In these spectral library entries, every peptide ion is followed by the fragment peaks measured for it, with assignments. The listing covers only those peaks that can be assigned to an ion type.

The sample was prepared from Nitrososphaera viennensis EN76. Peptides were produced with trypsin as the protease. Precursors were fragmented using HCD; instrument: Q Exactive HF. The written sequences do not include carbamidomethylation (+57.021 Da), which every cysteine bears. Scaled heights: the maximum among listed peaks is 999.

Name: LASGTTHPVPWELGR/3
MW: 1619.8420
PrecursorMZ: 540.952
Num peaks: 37
143.118 28 int LG-28
157.133 544 a2
158.092 20 y1-17
169.133 41 int PV-28
171.112 35 int LG
175.118 79 y1
185.128 279 b2
197.128 31 int PV
211.119 30 int TH-28
232.139 29 y2
239.113 37 int TH
256.143 20 int PW-28
272.160 26 b3
284.139 26 int PW
300.154 37 int ELG
345.224 76 y3
379.202 94 y6^2
413.182 35 int PWE
474.265 50 y4
536.788 35 y9-18^2
545.792 96 y9^2
646.842 33 y11^2
650.323 21 b7-18
660.348 44 y5
675.348 57 y12^2
709.859 34 y13-18^2
718.865 626 y13^2
740.370 22 y6-17
745.377 73 y14-18^2
754.385 338 y14^2
757.396 453 y6
765.388 35 b8
856.466 39 y7
864.454 19 b9
953.517 999 y8
1090.573 86 y9
1191.622 19 y10
ID confidence: 0.99

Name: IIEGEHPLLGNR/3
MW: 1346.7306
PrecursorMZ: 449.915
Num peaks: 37
158.092 23 y1-17
159.075 10 int EG-28
169.060 13 int EG-18
175.118 157 y1
183.149 31 int PL-28
187.071 18 int EG
199.180 565 a2
211.143 37 int PL
215.138 73 int IE-28
227.174 106 b2
235.118 19 int HP
243.133 46 int IE
267.107 18 int EH
289.162 17 y2
300.155 15 int IEG
306.119 31 int GEH-18
324.129 73 int GEH
324.227 14 int PLL
335.204 50 y6^2
346.182 99 y3
403.734 152 y7^2
429.200 19 int IEGE
442.238 13 y4-17
453.171 131 int EGEH
459.265 97 y4
468.256 10 y8^2
496.765 133 y9^2
552.281 247 y10-18^2
561.286 398 y10^2
572.350 102 y5
608.824 13 y11-18^2
617.828 284 y11^2
652.377 42 y6-17
669.402 999 y6
776.391 20 b7
806.460 79 y7
992.526 47 y9
ID confidence: 0.99

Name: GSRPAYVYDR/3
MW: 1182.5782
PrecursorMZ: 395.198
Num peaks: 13
136.075 835 immonium Y
175.118 660 y1
273.119 77 y2-17
290.145 182 y2
301.161 176 b3
436.183 79 y3-17
441.256 199 a5
453.207 999 y3
469.249 393 b5
552.276 370 y4
604.322 265 a6
632.312 626 b6
731.385 72 b7
ID confidence: 0.99

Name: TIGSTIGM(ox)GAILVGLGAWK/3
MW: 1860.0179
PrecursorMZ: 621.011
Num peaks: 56
129.102 37 y1-18
130.086 39 y1-17
143.117 34 int IG-28
147.112 81 y1
159.091 106 immonium W
171.112 24 int IG
185.164 80 int LV-28
187.143 999 a2
197.128 19 b2-18
199.180 49 int IL-28
205.063 42 int GM(ox)
213.159 39 int LV
215.138 277 b2
227.175 44 int IL
228.133 38 int GLG
242.149 18 int GAI
262.084 40 int GM(ox)G
270.180 22 int LVG
272.160 49 b3
299.171 71 int GLGA
315.143 19 int GAW
315.180 21 y2-18
316.164 30 y2-17
333.122 50 int GM(ox)GA
333.191 232 y2
341.180 41 b4-18
359.191 22 b4
365.715 25 y7^2
404.228 59 y3
442.229 34 b5-18
460.238 19 b5
461.249 236 y4
555.311 47 b6-18
573.323 23 b6
574.333 104 y5
612.332 36 b7-18
630.342 35 b7
631.354 746 y6
730.422 547 y7
759.371 22 b8-18
816.390 59 b9-18
834.399 115 b9
843.506 430 y8
877.445 22 a10
887.426 133 b10-18
905.437 171 b10
956.591 248 y9
990.528 16 a11
1000.509 93 b11-18
1018.521 154 b11
1027.623 26 y10
1084.648 92 y11
1113.593 25 b12-18
1131.599 33 b12
1224.708 33 y13-64
1288.702 64 y13
ID confidence: 0.99

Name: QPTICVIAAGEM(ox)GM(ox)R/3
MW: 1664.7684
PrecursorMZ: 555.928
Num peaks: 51
129.065 377 int AG
133.042 181 immonium C(cam)
143.081 107 int AA
157.133 70 int IA-28
159.076 107 int GE-28
175.118 268 y1
185.128 83 int IA
187.071 139 int GE
209.092 101 b2-17
232.111 181 int CV-28
240.097 337 int AGE-18
258.108 235 int AGE
260.106 126 int CV
263.608 80 y4^2
284.196 180 int VIA
310.139 81 b3-17
315.177 134 y3-64
324.641 77 y6-64^2
356.639 207 y6^2
360.160 89 y7-64^2
373.189 86 int ICV
379.174 276 y3
392.158 299 y7^2
422.240 117 b4-18
423.222 357 b4-17
440.248 190 b4
444.226 66 int CVIA
462.211 218 y4-64
526.210 283 y4
582.268 326 b5-18
583.252 174 b5-17
591.254 178 y5-64
600.279 455 b5
648.275 682 y6-64
655.250 142 y5
671.353 88 a6
681.337 548 b6-18
682.326 250 b6-17
699.346 999 b6
712.272 867 y6
719.312 529 y7-64
783.309 659 y7
790.349 804 y8-64
794.419 246 b7-18
795.407 146 b7-17
812.429 306 b7
854.347 849 y8
865.460 126 b8-18
883.468 120 b8
903.434 113 y9-64
967.427 140 y9
ID confidence: 0.99

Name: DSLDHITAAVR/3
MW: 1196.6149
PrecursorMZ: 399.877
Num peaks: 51
143.117 19 int AV-28
145.097 24 int TA-28
158.092 46 y1-17
171.112 25 int AV
173.092 24 int TA
173.115 25 y3^2
173.128 159 int SL-28
175.071 706 a2
175.118 243 y1
183.112 49 int SL-18
185.055 33 b2-18
201.123 45 int SL
203.066 221 b2
208.634 18 y4^2
215.138 21 int IT
223.155 86 int HI-28
225.097 98 int DH-28
244.128 28 int TAA
251.149 89 int HI
253.092 436 int DH
257.160 62 y2-17
259.157 19 y5^2
274.186 115 y2
298.139 31 b3-18
328.197 37 y3-17
343.196 14 int TAAV
345.223 290 y3
366.176 351 int LDH
375.222 31 y7-18^2
384.228 449 y7^2
416.260 451 y4
432.736 105 y8-18^2
441.741 444 y8^2
453.207 51 int SLDH
467.223 29 int DHIT
479.259 43 int LDHI
489.278 103 y9-18^2
498.283 386 y9^2
499.298 33 y5-18
500.282 17 y5-17
517.307 999 y5
532.794 56 y10-18^2
540.238 38 a5
541.799 192 y10^2
550.222 38 b5-18
568.234 71 b5
612.379 23 y6-18
630.391 609 y6
681.318 20 b6
767.449 81 y7
882.476 54 y8
ID confidence: 0.99